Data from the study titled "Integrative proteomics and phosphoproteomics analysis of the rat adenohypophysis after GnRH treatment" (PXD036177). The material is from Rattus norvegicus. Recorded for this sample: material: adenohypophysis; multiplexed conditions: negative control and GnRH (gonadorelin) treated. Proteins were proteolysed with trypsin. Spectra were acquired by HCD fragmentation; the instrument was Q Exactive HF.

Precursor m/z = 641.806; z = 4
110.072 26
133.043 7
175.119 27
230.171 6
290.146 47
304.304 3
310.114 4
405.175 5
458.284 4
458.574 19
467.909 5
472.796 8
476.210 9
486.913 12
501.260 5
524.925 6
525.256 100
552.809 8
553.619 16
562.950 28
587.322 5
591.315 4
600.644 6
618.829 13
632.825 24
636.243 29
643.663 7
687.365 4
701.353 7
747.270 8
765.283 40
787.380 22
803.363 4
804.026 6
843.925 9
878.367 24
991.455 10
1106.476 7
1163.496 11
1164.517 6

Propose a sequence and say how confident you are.
[+229.1629]-IN[+0.9840]K[+229.1629]EC[+57.0215]C[+57.0215]HGDLLEC[+57.0215]ADDR (confidence 95%)

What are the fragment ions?
110.072 H immonium | 133.043 C(cam) immonium | 175.119 y1 | 230.171 intact tag | 290.146 y2 | 310.114 y5-NH3++ | 405.175 y3 | 458.284 b2 | 467.909 b7+++ | 472.796 b4++ | 476.210 y4 | 486.913 b8+++ | 525.256 b9+++ | 552.809 b5++ | 562.950 b10+++ | 600.644 b11+++ | 632.825 b6++ | 636.243 y5 | 643.663 b12+++ | 701.353 b7++ | 747.270 y6-H2O | 765.283 y6 | 787.380 b9++ | 843.925 b10++ | 878.367 y7 | 991.455 y8 | 1106.476 y9 | 1163.496 y10

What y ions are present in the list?
y1, y2, y3, y4, y5, y6, y7, y8, y9 and y10.

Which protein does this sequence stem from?
Albumin (Alb, P02770), residues 265 to 281.